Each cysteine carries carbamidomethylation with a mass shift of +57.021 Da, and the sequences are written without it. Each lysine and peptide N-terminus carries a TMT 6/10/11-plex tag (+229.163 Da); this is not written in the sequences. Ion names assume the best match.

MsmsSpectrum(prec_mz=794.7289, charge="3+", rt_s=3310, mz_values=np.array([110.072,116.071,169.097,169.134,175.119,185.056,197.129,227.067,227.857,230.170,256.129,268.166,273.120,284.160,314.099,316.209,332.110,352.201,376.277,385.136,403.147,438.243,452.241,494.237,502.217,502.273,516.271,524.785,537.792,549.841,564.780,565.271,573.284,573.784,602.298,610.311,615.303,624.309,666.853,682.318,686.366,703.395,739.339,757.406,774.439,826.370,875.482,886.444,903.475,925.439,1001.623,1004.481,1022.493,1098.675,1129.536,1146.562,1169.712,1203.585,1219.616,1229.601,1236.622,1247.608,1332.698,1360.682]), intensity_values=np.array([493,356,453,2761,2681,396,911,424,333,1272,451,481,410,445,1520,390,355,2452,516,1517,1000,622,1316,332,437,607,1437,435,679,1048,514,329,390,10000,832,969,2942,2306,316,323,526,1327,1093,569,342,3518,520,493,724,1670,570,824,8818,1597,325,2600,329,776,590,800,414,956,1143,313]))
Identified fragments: 175.119 y1+ +R, 494.237 y4+ +GFD, 682.318 y6+ +ST, 739.339 y7+ +G, 826.370 y8+ +S, 925.439 y9+ +V, 1022.493 y10+ +P, 1236.622 y12+ +TI, 703.395 b4+, 352.201 b4++, 774.439 b5+ +A, 903.475 b6+ +E, 452.241 b6++, 516.271 b7++ +Q, 1146.562 b8+ +D, 573.784 b8++, 1247.608 b9+ +T, 624.309 b9++, 1360.682 b10+ +I, 273.120 y2-NH3+, 1004.481 y10-H2O+, 686.366 b4-NH3+, 757.406 b5-NH3+, 886.444 b6-NH3+, 1129.536 b8-NH3+, 564.780 b8-H2O++, 565.271 b8-NH3++, 1229.601 b9-H2O+, 615.303 b9-H2O++, 875.482 a6+, 1219.616 a9+, 1332.698 a10+, 169.134 int. PV-CO, 197.129 int. PV, 284.160 int. PVS, 230.170 cleaved tag
Best match: RTTDAEQDTIPVSGSTGFDR
Est. probability: 99%
Other contenders: none in contention
Mods: only the fixed ones
Chemical formula: C96[13C]4H161N28[15N]O38
Error: -0.6 ppm
Matched intensity: 76%
Cleavages seen: 13 of 19
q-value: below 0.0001
Taxon: Drosophila melanogaster
Observed mass: 2381.165 Da

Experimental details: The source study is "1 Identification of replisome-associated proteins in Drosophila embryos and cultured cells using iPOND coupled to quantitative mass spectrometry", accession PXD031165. Taxonomy: Drosophila melanogaster. Proteolysis was carried out with trypsin. The technique used to fragment the peptides was HCD.